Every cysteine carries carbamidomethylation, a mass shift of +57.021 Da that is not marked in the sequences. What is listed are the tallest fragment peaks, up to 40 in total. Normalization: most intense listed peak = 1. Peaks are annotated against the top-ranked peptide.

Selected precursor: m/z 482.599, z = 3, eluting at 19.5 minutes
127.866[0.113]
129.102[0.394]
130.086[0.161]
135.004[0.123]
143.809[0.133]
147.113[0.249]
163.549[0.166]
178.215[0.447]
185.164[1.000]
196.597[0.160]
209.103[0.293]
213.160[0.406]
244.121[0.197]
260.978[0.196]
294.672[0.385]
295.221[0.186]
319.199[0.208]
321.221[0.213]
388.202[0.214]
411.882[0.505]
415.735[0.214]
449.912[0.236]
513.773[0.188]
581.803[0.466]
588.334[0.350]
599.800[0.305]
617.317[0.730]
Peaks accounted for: 185.164 (a2); 617.317 (y12^2); 411.882 (y12^3); 581.803 (y11^2); 213.160 (b2); 129.102 (y1-18); 294.672 (y6^2); 588.334 (y6); 209.103 (internal AH); 147.113 (y1); 388.202 (y11^3); 319.199 (y3); 130.086 (y1-17)
Interpretation: VIAHGKDHPTAATK
Match probability: 0.90
Modified residues: none; Chemical formula: C63H104N20O19; Intensity explained: 65%; Bonds covered: 5 of 13; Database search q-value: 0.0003; Order not fixed by the main ion series: V1-I2, H4-H8, P9-A11, A12-T13

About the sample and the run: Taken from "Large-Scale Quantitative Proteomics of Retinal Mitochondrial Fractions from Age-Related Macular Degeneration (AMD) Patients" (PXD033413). Source organism: Homo sapiens. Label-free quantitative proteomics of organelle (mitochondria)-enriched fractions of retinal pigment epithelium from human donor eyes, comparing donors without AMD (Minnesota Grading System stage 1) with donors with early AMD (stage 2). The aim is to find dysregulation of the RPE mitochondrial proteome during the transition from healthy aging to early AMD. Sample conditions: material: retinal pigment epithelium, organelle-enriched fraction; clinical group: no AMD (Minnesota Grading System stage 1). Protease used: trypsin. Run on Orbitrap Fusion Lumos.